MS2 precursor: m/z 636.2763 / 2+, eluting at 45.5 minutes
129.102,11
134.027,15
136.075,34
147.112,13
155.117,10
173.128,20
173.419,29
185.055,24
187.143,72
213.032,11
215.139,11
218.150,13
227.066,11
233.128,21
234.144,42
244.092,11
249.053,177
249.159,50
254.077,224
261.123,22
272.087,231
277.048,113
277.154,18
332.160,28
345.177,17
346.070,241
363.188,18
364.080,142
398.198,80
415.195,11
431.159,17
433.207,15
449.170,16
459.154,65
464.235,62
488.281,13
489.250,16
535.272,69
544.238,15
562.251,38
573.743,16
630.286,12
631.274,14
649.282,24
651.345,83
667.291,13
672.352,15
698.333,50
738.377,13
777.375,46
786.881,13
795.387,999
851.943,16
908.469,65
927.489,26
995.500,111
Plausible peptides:
- DC[Carboxymethyl]SLPYATESK, probability 0.99
Mass error: -0.5 ppm
Matched intensity: 71%
Order taken from the database: D1-C2
Fragment annotation:
147.112	y_1
234.144	y_2
363.188	y_3
464.235	y_4
535.272	y_5
698.333	y_6
795.387	y_7
398.198	y_7²⁺
908.469	y_8
995.500	y_9
277.048	b_2
364.080	b_3
129.102	y_1-H2O
345.177	y_3-H2O
777.375	y_7-H2O
489.250	y_9-H2O²⁺
346.070	b_3-H2O
459.154	b_4-H2O
249.053	a_2
233.128	internal PY-CO
261.123	internal PY
332.160	internal PYA
433.207	internal PYAT
562.251	internal PYATE
649.282	internal PYATES
136.075	imm Y

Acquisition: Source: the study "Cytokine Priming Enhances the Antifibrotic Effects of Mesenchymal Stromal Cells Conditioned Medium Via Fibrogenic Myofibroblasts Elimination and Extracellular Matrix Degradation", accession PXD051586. Taxon: Homo sapiens. The sample: strain: adipose-derived mesenchymal stromal cells; material: conditioned medium; treatment: none (resting); extract: proteins retained on 3 kDa filter. Digestion enzyme: trypsin. Acquired on Orbitrap Fusion.